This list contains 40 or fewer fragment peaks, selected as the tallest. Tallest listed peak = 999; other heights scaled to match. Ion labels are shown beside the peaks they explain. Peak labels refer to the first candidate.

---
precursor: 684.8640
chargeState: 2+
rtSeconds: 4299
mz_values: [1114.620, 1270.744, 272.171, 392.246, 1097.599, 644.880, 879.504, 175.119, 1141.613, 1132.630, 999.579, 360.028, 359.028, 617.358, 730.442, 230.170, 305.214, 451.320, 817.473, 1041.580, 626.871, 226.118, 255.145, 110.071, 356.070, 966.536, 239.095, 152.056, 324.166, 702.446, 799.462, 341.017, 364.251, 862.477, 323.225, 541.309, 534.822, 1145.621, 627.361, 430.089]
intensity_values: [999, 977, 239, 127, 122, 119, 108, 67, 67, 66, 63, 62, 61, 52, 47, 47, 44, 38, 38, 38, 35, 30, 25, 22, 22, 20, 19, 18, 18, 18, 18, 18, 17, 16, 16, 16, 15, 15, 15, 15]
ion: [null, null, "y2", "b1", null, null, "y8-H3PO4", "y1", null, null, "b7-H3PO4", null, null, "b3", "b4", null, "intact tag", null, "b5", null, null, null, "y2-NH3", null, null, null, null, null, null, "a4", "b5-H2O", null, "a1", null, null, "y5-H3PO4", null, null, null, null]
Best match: [TMTpro]-SPQLSLS[Phospho]PR, probability 0.98
Precursor mass error: -0.0 ppm
Explained intensity: 23%
Bonds covered: 6 of 8
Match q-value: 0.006
Protein: Protein Wiz (Wiz, O88286)
Organism: Mus musculus

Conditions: The sample was sourced from Mus musculus. Experimental condition: material: chondrocytes; extract: phosphopeptide enriched (Fe-NTA); fraction: 10. Peptides were generated by digestion with trypsin. Spectra from Orbitrap Fusion Lumos.